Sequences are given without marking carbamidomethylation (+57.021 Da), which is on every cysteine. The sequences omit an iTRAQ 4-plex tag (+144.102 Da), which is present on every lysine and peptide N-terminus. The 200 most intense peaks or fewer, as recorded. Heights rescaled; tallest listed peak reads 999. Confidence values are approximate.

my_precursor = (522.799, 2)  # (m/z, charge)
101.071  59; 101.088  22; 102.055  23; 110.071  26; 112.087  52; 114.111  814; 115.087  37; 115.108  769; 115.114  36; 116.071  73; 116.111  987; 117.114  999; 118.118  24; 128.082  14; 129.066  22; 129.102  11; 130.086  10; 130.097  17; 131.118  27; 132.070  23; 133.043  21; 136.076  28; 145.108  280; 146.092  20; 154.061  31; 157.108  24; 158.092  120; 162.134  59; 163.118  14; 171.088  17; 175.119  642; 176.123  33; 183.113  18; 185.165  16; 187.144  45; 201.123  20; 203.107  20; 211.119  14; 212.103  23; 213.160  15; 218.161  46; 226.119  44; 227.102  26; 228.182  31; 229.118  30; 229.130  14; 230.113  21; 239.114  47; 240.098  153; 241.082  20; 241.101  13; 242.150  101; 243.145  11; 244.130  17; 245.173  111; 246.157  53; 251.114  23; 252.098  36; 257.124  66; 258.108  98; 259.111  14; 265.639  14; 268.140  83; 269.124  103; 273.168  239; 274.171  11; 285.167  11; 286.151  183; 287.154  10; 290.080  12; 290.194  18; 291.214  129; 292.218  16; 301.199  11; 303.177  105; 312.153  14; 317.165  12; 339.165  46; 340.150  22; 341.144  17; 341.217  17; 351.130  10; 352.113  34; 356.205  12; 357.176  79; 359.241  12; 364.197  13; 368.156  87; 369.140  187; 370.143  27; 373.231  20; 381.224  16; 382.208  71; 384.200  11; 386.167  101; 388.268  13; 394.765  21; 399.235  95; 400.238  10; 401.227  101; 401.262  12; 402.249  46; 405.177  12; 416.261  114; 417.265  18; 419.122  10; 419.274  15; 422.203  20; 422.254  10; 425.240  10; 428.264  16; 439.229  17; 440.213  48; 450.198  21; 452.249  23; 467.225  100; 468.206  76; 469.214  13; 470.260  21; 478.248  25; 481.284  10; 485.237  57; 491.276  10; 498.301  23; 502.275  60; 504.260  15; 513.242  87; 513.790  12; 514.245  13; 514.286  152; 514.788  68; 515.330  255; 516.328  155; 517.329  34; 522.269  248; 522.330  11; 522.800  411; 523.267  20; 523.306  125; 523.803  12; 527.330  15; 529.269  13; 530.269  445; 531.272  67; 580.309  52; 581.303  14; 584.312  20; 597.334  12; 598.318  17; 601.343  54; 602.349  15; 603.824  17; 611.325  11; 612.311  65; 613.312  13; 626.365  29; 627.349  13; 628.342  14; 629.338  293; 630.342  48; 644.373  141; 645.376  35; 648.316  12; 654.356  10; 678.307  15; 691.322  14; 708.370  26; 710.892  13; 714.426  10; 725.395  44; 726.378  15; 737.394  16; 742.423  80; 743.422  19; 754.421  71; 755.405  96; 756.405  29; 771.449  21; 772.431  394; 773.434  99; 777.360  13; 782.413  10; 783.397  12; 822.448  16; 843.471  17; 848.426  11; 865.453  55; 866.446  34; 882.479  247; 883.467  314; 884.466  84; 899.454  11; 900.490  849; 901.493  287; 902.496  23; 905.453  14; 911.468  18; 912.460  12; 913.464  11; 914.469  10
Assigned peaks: 117.114 is reporter, 116.111 is reporter, 114.111 is reporter, 115.108 is reporter, 175.119 is y1, 530.269 is b3, 522.800 is parent²⁺, 772.431 is y6, 629.338 is b4, 145.108 is whole tag, 515.330 is y4, 273.168 is b1, 286.151 is y2-NH3, 240.098 is internal QE-H2O, 514.286 is parent-NH3²⁺, 644.373 is y5, 523.306 is parent²⁺+i, 158.092 is y1-NH3, 416.261 is y3, 245.173 is a1, 303.177 is y2, 242.150 is internal LQ, 401.227 is b2, 773.434 is y6+i, 258.108 is internal QE, 755.405 is y6-NH3, 399.235 is y3-NH3, 513.242 is b3-NH3, 742.423 is b5, 357.176 is internal QEV, 754.421 is y6-H2O, 514.788 is parent-NH3²⁺+i, 531.272 is b3+i, 612.311 is b4-NH3, 502.275 is a3, 101.071 is immonium Q, 601.343 is a4, 112.087 is immonium R-NH3, 630.342 is b4+i, 339.165 is internal QEV-H2O, 725.395 is b5-NH3, 115.114 is reporter, 645.376 is y5+i, 176.123 is y1+i, 229.118 is internal EV, 756.405 is y6-NH3+i, 626.365 is y5-H2O, 118.118 is reporter+i, 157.108 is y1-H2O, 498.301 is y4-NH3, 102.055 is immonium E, 230.113 is internal QE-CO, 470.260 is internal QEVL, 373.231 is a2, 201.123 is internal EV-CO, 743.422 is b5+i, 417.265 is y3+i, 341.217 is internal VLQ, 185.165 is internal VL-CO, 213.160 is internal VL, 602.349 is a4+i, 259.111 is internal QE+i, 627.349 is y5-NH3, 613.312 is b4-NH3+i, 241.101 is internal QE-H2O+i, 514.245 is b3-NH3+i, 523.803 is parent²⁺+2i, 513.790 is parent-H2O²⁺, 285.167 is y2-H2O, 274.171 is b1+i, 611.325 is b4-H2O, 384.200 is b2-NH3, 287.154 is y2-NH3+i, 714.426 is a5, 400.238 is y3-NH3+i
Leading candidate: QQEVLQR
Probability correct: 99%
PTMs: only the fixed ones | Calculated monoisotopic mass: 1043.5845 Da | Explained intensity: 64% | Cleavages seen: 6 of 6 | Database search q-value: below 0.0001 | Protein's organism: Mus musculus | Measured neutral mass: 1043.583 Da | Order taken from the database: none

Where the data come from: The analysed material came from Mus musculus. Conditions of this sample: material: sperm; itraq mix: Cmtm4 knockout and wild type. Peptides were produced with trypsin as the protease. The instrument used was Q Exactive.